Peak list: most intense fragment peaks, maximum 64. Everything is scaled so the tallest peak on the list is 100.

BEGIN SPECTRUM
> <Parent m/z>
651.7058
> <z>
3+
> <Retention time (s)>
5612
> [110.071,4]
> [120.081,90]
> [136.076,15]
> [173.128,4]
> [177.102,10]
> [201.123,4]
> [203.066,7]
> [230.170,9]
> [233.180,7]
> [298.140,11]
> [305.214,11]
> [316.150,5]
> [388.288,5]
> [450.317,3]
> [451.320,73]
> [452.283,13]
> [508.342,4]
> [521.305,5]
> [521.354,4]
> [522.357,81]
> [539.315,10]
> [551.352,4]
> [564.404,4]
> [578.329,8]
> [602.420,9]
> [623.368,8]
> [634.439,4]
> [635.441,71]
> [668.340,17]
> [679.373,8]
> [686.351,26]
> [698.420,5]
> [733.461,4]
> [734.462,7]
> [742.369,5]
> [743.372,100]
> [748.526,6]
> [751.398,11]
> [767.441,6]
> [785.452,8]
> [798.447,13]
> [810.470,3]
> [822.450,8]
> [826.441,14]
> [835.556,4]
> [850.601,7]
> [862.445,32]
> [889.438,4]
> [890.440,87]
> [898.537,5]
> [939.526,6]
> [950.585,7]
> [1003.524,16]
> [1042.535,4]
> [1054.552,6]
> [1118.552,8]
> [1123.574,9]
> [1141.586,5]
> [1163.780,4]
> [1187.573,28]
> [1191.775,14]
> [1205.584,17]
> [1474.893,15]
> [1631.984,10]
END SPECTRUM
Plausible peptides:
* (+304.21)-FSM(+15.99)GFIDSIIAK(+304.21), probability 99%
PTMs: a TMTpro tag on the N-terminus, oxidation on M3 and a TMTpro tag on K12 | Chemical formula: C78[13C]14H147N15[15N]4O24S | Precursor mass error: +0.9 ppm | Share of listed intensity explained: 76% | Protein match: ATP-binding cassette sub-family D member 3 (Abcd3, P16970) | Precursor neutral mass: 1952.096 Da
Labelled peaks:
m/z 120.081: imm. F
m/z 173.128: internal-SI-CO
m/z 201.123: internal-SI
m/z 203.066: internal-DS
m/z 298.140: internal-IDS-H2O
m/z 305.214: intact tag
m/z 316.150: internal-IDS
m/z 451.320: y1
m/z 452.283: b1
m/z 521.305: b2-H2O
m/z 522.357: y2
m/z 539.315: b2
m/z 635.441: y3
m/z 668.340: b3-H2O
m/z 679.373: b4-CH4SO
m/z 686.351: b3
m/z 743.372: b4
m/z 748.526: y4
m/z 826.441: b5-CH4SO
m/z 835.556: y5
m/z 862.445: a5
m/z 890.440: b5
m/z 939.526: b6-CH4SO
m/z 950.585: y6
m/z 1003.524: b6
m/z 1054.552: b7-CH4SO
m/z 1118.552: b7
m/z 1141.586: b8-CH4SO
m/z 1187.573: b8-H2O
m/z 1205.584: b8

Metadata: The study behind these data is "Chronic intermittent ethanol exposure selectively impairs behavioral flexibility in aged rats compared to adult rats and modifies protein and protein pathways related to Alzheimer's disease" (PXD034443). organism=Rattus norvegicus. Experimental condition: material: hippocampus; time: aged (70 weeks old at start); tmt mix: ethanol gavage and water gavage rats; fraction: 5. The proteins underwent trypsin digestion. The instrument used was Q Exactive HF.